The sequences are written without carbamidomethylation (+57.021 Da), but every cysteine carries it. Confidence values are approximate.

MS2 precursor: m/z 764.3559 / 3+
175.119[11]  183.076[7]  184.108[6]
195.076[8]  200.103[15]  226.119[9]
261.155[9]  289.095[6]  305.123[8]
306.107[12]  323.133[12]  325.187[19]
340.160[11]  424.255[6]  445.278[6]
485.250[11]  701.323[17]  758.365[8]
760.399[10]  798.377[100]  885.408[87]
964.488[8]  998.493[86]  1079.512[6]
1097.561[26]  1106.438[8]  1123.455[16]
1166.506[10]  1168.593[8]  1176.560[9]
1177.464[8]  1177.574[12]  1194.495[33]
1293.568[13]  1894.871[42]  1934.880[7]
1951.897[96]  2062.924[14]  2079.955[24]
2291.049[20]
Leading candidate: none found
Precursor neutral mass: 2290.046 Da

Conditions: Source organism: Homo sapiens. Sample details: material: cerebrospinal fluid. Enzymatic digestion was performed using trypsin. Mass spectrometer: Q Exactive. The software merged each recognised isotope cluster into one peak at charge 1.